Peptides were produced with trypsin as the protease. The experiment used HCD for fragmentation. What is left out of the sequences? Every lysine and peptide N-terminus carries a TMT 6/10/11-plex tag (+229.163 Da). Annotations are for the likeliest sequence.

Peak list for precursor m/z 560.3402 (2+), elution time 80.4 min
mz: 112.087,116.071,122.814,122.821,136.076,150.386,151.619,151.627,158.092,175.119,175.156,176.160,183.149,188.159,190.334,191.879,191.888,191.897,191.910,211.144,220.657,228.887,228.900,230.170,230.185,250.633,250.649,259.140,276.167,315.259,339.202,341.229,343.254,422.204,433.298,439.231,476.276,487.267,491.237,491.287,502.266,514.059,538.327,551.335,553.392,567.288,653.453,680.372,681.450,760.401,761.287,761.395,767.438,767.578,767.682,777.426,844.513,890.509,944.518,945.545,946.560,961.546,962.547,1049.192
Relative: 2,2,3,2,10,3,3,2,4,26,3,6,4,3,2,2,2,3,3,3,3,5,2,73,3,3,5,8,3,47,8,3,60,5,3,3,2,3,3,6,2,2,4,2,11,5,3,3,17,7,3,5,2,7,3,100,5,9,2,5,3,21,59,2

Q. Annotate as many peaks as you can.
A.
175.119,y1 +R
276.167,y2 +T
439.231,y3 +Y
567.288,y4 +Q
680.372,y5 +I
777.426,y6 +P
343.254,b1 +I
553.392,b3 +PI
681.450,b4 +Q
844.513,b5 +Y
158.092,y1-17
259.140,y2-17
422.204,y3-17
760.401,y6-17
315.259,a1
653.453,a4
551.335,parent-18^2
183.149,internal PI-28
211.144,internal PI
339.202,internal PIQ
502.266,internal PIQY
112.087,immonium R-17
136.076,immonium Y
230.170,cleaved tag

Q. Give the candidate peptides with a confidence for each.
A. IPIQYTR - 0.99

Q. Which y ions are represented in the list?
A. y1, y2, y3, y4, y5 and y6.